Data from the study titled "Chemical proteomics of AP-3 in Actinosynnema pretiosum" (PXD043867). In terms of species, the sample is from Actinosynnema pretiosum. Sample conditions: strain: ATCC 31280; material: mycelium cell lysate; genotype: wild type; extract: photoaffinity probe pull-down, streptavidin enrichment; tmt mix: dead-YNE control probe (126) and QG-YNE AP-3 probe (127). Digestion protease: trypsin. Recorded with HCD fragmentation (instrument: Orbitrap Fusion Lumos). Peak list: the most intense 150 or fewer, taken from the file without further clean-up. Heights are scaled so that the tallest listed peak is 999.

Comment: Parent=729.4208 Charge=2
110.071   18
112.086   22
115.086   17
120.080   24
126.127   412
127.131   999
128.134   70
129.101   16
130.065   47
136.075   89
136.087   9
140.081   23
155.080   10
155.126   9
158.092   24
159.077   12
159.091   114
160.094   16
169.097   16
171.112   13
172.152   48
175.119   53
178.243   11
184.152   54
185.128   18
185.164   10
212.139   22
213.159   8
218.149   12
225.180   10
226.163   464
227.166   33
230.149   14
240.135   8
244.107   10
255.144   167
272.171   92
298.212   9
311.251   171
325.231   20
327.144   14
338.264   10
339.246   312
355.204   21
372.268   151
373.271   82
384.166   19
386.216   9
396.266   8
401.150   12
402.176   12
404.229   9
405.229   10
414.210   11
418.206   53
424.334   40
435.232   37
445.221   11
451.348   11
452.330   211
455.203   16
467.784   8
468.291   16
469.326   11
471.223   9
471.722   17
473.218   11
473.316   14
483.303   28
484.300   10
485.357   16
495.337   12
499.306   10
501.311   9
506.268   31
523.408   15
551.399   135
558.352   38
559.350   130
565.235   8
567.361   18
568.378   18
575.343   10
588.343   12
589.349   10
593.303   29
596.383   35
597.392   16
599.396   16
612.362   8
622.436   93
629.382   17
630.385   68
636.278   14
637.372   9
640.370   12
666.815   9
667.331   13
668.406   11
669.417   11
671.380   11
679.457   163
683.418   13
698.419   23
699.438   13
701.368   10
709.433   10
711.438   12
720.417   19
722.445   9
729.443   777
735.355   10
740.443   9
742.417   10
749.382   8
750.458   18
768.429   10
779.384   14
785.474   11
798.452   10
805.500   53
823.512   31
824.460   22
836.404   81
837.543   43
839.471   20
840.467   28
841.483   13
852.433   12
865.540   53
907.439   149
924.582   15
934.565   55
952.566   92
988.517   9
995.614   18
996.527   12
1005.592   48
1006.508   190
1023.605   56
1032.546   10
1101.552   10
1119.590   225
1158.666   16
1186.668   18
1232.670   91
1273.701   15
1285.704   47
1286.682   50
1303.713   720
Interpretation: PKLIVAGWSAYPR (prob. 90%)
Modifications: none
Precursor error: +5.5 ppm
Share of listed intensity explained: 29%
Bond coverage: 11 of 12
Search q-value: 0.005
Protein: Serine hydroxymethyltransferase (glyA, A0AA45L4K9)
Protein's organism: Actinosynnema pretiosum
Precursor neutral mass: 1456.827 Da
Fragment ions:
112.09 immonium R-NH3
136.08 immonium Y
158.09 y1-NH3+
159.09 immonium W
160.09 immonium W iso1
175.12 y1+
255.14 y2-NH3+
272.17 y2+
402.18 AGWS internal
414.21 VAGW internal
418.21 y3-NH3+
435.23 y3+
445.22 y8-H2O++
452.33 b4+
467.78 b9-H2O++
506.27 y4+
551.40 b5+
593.30 y5+
622.44 b6+
679.46 b7+
720.42 precursor-H2O++
779.38 y6+
836.40 y7+
865.54 b8+
907.44 y8+
934.57 b9-H2O+
952.57 b9+
988.52 y9-H2O+
1005.59 b10-H2O+
1006.51 y9+
1023.61 b10+
1119.59 y10+
1158.67 a11+
1186.67 b11+
1232.67 y11+